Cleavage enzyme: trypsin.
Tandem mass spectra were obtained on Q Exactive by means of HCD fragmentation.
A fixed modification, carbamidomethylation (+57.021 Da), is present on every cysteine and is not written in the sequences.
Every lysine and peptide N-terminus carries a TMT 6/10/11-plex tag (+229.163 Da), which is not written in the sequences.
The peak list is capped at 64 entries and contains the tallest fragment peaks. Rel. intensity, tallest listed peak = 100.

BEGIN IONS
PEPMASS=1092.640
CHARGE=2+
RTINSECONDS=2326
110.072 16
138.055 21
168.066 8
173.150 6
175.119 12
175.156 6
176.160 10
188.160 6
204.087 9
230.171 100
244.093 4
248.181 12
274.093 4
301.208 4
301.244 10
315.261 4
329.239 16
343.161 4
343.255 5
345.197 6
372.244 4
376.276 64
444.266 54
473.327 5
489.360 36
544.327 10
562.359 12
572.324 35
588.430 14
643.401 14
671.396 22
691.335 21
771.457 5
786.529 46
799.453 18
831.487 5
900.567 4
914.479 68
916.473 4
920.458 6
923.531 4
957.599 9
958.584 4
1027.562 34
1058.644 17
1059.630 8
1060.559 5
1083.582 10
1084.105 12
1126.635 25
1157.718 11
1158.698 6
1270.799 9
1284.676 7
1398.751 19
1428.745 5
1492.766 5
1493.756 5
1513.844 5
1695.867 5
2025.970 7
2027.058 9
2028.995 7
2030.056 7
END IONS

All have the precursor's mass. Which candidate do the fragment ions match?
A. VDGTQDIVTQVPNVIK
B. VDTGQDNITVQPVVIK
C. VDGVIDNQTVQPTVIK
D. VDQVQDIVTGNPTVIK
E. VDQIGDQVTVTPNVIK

D, which is VDQVQDIVTGNPTVIK.

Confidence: 0.99
Annotation: y1 (376.276) | y2 (489.360) | y3 (588.430) | y5 (786.529) | y6 (900.567) | y7 (957.599) | y8 (1058.644) | y9 (1157.718) | y10 (1270.799) | b1 (329.239) | b2 (444.266) | b3 (572.324) | b4 (671.396) | b5 (799.453) | b6 (914.479) | b7 (1027.562) | b8 (1126.635) | b11 (1398.751) | a1 (301.244) | a3 (544.327) | a4 (643.401) | a5 (771.457) | internal DQ (244.093) | internal DQV (343.161) | intact tag (230.171)